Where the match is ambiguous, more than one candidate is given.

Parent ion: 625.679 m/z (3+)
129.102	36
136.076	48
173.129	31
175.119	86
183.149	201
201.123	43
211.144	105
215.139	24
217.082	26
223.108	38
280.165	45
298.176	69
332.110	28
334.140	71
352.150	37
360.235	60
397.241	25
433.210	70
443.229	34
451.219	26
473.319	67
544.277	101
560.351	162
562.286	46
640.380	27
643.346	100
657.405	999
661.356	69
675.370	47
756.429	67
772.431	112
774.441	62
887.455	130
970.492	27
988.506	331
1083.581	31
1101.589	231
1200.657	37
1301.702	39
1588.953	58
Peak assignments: y1 (175.119) | y3 (360.235) | y4 (473.319) | y5 (560.351) | y6 (657.405) | y7 (772.431) | y8 (887.455) | y9 (988.506) | y10 (1101.589) | y11 (1200.657) | y12 (1301.702) | b2 (211.144) | b6 (675.370) | b7 (774.441) | y6-NH3 (640.380) | y9-H2O (970.492) | y10-H2O (1083.581) | b7-H2O (756.429) | a2 (183.149) | int. IS-CO (173.129) | int. IS (201.123) | int. LT (215.139) | int. TD (217.082) | int. PIS-H2O (280.165) | int. PIS (298.176) | int. TDD (332.110) | int. SYT-H2O (334.140) | int. SYT (352.150) | int. SYTV (451.219) | int. PISYT (562.286) | int. PISYTV (661.356) | Imm-Y (136.076)
Top candidate: IPISYTVLTDDPSLGKR [0.95]
Modified residues: none
Monoisotopic mass: 1874.0149 Da
Backbone bonds with an ion: 12 of 16
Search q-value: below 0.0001
Measured neutral mass: 1874.015 Da

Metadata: The sample was sourced from Schistosoma mansoni. Adult worms perfused from mice at 45 days, fixed in RNAlater, microdissected; sonicated, RapiGest denaturation, reduction/alkylation, trypsin digestion; nano-LC-MS/MS DDA on Q Exactive HF, Orbitrap Fusion (CID/HCD) or Q Exactive (geLC). The peptides result from digestion with trypsin.